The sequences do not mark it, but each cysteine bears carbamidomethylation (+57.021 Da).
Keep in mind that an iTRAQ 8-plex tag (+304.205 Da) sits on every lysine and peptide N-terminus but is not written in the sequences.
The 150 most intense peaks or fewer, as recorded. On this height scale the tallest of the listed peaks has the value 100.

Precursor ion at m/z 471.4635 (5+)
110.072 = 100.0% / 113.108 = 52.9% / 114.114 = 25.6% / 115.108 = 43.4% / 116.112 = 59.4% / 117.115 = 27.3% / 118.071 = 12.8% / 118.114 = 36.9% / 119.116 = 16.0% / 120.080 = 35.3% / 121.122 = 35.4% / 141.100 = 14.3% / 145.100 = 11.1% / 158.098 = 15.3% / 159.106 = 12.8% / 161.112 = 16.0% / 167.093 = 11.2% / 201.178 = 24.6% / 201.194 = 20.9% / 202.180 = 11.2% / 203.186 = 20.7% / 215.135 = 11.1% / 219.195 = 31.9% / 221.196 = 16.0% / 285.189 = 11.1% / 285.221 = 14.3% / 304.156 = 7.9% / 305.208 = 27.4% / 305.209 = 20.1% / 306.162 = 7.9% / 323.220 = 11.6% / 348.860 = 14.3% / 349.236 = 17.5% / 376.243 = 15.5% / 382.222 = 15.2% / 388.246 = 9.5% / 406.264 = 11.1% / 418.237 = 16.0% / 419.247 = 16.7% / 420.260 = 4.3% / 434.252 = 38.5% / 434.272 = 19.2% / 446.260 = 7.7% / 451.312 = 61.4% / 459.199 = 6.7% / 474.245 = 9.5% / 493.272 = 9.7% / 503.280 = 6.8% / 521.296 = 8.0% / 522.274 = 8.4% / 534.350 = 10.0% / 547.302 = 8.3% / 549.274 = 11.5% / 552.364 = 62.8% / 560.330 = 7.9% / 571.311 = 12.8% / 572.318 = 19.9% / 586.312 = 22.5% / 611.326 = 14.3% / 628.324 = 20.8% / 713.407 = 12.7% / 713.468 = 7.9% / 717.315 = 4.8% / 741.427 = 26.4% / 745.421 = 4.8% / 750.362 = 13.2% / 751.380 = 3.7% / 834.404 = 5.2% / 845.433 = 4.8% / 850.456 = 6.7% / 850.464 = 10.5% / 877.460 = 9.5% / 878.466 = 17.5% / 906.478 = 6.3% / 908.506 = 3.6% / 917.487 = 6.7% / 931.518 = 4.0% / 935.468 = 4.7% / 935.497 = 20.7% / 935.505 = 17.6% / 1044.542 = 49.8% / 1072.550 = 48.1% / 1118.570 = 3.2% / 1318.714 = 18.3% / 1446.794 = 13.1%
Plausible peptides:
#1 EHGIHGHVFAGAGNITK: 0.99
PTMs: only the fixed ones | Monoisotopic mass: 2352.2912 Da | Error: -4.3 ppm | Intensity explained: 51% | Cleavages seen: 11 of 16 | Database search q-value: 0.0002 | Taxon: Arachis hypogaea | Order not fixed by the main ion series: A10-I15
Peaks accounted for: 110.072: Imm-H | 552.364: y2 | 451.312: y1 | 116.112: reporter | 113.108: reporter | 1072.550: b7 | 115.108: reporter | 434.252: b1 | 118.114: reporter | 121.122: reporter | 117.115: reporter | 741.427: b4 | 114.114: reporter | 586.312: b8^2 | 628.324: b3 | 935.497: b6 | 305.209: cleaved tag | 1318.714: b9 | 878.466: b5 | 119.116: reporter | 571.311: b2 | 406.264: a1 | 534.350: y2-H2O | 917.487: b6-H2O

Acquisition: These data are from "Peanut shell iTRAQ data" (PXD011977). The sample derives from Arachis hypogaea. Recorded for this sample: run type: fraction series; material: shell; extract: high-pH reversed-phase peptide fraction; itraq channels: mixed treatment conditions. Protease used: trypsin. The measurements were made on TripleTOF 5600.